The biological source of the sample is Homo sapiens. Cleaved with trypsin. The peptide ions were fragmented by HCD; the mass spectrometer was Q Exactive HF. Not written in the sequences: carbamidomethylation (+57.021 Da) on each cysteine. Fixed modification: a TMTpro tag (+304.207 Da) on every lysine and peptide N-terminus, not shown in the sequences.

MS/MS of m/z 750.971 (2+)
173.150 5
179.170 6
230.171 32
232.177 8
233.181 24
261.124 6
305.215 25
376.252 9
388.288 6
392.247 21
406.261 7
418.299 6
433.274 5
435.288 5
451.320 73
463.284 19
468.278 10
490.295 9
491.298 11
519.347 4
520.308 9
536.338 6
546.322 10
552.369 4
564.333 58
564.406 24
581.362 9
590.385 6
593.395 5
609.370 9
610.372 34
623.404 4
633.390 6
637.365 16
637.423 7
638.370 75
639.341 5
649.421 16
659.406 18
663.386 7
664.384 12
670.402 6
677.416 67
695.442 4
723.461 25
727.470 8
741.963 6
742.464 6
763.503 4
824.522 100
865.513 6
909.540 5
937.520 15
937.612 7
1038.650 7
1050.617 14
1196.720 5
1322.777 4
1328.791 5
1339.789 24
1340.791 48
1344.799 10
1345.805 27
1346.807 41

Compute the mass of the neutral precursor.
Neutral mass = 2 × (m/z − 1.00728) = 1499.927 Da.

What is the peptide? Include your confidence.
SATLPYIK (confidence 99%)

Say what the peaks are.
824.52 = y4+ | 451.32 = y1+ | 677.42 = b4+ | 564.33 = b3+ | 305.22 = whole tag | 564.41 = y2+ | 392.25 = b1+ | 463.28 = b2+ | 659.41 = b4-H2O+ | 649.42 = a4+ | 1050.62 = b7+ | 546.32 = b3-H2O+ | 727.47 = y3+ | 937.61 = y5+ | 1038.65 = y6+ | 261.12 = int. PY | 536.34 = a3+ | 742.46 = p-H2O++ isotope | 741.96 = p-H2O++ | 435.29 = a2+

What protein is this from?
Nuclear receptor corepressor 1 (NCOR1, O75376), residues 1099 to 1106.

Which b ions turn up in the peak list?
b1, b2, b3, b4 and b7.

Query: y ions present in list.
y1, y2, y3, y4, y5 and y6.